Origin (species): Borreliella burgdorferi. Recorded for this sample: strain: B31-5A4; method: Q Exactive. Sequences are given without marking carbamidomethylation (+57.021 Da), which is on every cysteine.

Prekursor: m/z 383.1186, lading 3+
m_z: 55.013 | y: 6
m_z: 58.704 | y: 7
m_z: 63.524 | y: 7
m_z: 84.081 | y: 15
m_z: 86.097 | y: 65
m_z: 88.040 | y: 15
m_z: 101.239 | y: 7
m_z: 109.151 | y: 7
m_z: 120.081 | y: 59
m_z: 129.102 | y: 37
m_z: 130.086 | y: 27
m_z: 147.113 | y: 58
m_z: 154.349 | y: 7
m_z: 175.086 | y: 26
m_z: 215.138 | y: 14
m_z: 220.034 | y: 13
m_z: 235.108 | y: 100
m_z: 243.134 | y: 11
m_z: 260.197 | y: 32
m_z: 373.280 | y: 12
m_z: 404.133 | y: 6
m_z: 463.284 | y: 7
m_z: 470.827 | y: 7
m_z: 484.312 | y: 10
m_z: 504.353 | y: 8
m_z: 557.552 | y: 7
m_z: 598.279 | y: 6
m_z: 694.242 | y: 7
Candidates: unknown
Observed mass: 1146.334 Da